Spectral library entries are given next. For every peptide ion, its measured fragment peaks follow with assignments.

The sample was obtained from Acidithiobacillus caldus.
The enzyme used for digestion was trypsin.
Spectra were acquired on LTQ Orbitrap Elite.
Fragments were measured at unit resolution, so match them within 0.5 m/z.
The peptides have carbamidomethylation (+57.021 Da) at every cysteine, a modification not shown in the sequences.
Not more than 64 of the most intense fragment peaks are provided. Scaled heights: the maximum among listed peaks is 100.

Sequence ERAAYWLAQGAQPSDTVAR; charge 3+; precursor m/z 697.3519
325.07 = 5
350.18 = 3
357.27 = 3 "b3"
373.19 = 14 "y7 2+"
373.73 = 5
374.24 = 2
428.25 = 6
428.76 = 4
437.20 = 4
446.34 = 6 "y4"
481.31 = 5 "b8 2+"
481.76 = 3
482.42 = 3
501.36 = 4 "y10 2+"
545.30 = 7 "b9 2+"
545.82 = 6
565.32 = 20
566.34 = 10
573.80 = 8 "b10 2+"
574.29 = 9
609.41 = 22 "b11 2+"
609.88 = 12
610.37 = 9
617.89 = 6
673.42 = 90 "b12 2+"
673.91 = 52
674.41 = 16
680.36 = 14
688.40 = 10
688.88 = 28
689.43 = 25
689.88 = 10
745.50 = 100 "y7"
746.46 = 39 "y7 13C"
747.44 = 10
777.47 = 5 "b6"
784.70 = 5
785.52 = 7
787.47 = 4
836.38 = 3
856.57 = 4 "y8-NH3"
872.49 = 4 "b7-H2O"
873.54 = 22 "y8 or b16 2+"
874.52 = 16
875.48 = 4
890.55 = 11 "b7"
891.70 = 5 "b7 13C"
925.53 = 3
944.49 = 3
961.52 = 5 "b8"
962.56 = 6
983.00 = 3
984.61 = 3
996.72 = 3
1001.63 = 17 "y10"
1002.59 = 8 "y10 13C"
1014.56 = 2
1031.48 = 2
1089.63 = 3 "b9"
1090.60 = 3
1129.56 = 2
1147.64 = 3
1218.64 = 2
1346.72 = 7
Posterior probability: 99%